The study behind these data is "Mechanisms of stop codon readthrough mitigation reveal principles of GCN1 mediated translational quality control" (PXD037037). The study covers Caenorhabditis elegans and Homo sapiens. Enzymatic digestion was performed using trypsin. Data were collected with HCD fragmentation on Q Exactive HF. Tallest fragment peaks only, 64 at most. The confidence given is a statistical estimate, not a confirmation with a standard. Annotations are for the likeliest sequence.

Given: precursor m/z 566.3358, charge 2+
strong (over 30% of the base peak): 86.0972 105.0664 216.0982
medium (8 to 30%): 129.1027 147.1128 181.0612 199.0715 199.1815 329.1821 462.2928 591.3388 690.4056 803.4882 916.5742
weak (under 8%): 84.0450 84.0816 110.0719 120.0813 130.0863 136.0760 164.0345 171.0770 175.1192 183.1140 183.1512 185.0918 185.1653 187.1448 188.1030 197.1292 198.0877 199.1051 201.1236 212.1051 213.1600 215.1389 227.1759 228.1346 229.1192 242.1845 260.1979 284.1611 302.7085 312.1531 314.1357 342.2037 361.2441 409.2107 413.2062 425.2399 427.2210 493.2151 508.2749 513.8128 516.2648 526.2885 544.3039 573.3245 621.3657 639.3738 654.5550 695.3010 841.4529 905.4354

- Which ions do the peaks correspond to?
  m/z 147.1128: y1
m/z 260.1979: y2
m/z 361.2441: y3
m/z 462.2928: y4
m/z 591.3388: y5
m/z 690.4056: y6
m/z 803.4882: y7
m/z 916.5742: y8
m/z 216.0982: b2
m/z 329.1821: b3
m/z 129.1027: y1-H2O
m/z 130.0863: y1-NH3
m/z 242.1845: y2-H2O
m/z 573.3245: y5-H2O
m/z 513.8128: y9-H2O++
m/z 198.0877: b2-H2O
m/z 199.0715: b2-NH3
m/z 312.1531: b3-NH3
m/z 425.2399: b4-NH3
m/z 188.1030: a2
m/z 185.1653: LV-CO internal
m/z 187.1448: TL-CO internal
m/z 197.1292: TL-H2O internal
m/z 199.1815: IL-CO internal
m/z 201.1236: VE-CO internal
m/z 213.1600: LV internal
m/z 215.1389: TL internal
m/z 227.1759: IL internal
m/z 229.1192: VE internal
m/z 342.2037: LVE internal
m/z 84.0450: Imm-E-H2O
m/z 84.0816: Imm-K-NH3
m/z 86.0972: Imm-L/I

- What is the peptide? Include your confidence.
  SQILVETTLK 0.99

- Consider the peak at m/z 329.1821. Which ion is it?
  The identity of the m/z 329.1821 peak is b3: the first 3 residues (SQI), charge 1+.

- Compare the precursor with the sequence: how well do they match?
  The expected m/z is 566.3346, making the error +2.1 ppm.